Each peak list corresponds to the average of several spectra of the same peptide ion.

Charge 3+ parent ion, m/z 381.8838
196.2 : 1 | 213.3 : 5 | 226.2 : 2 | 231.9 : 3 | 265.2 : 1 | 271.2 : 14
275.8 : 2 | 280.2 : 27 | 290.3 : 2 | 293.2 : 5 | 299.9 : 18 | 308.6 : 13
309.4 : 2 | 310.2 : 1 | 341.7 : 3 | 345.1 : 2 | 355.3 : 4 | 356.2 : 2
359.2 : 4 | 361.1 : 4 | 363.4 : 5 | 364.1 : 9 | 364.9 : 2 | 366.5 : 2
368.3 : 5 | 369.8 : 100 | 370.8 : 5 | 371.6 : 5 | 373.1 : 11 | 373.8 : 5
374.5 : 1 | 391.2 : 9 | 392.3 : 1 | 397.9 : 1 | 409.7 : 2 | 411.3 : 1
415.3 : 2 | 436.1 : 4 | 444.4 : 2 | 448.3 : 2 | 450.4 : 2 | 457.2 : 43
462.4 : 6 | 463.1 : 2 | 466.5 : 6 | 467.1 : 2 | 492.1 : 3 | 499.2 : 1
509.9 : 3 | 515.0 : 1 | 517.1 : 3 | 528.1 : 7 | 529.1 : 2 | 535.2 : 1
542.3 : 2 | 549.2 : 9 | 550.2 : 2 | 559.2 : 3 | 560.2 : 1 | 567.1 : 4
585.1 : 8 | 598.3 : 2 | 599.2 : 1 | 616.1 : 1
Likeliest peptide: IVTTLGPATDR - 0.99
Explained intensity: 37%
Backbone bonds with an ion: 5 of 10
Protein match: Pyruvate kinase II (pykA, P21599)
Location: 10-20
What each peak is:
213.3 b2
271.2 y5-H2O++
280.2 y5++
299.9 y6-H2O++
308.6 y6++
373.1 y3-H2O
391.2 y3
392.3 y3 isotope
415.3 b4
457.2 y9-H2O++
559.2 y5
560.2 y5 isotope

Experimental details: Sample from Escherichia coli. Fragmentation was carried out by CID. Fragment tolerance: 0.5 m/z.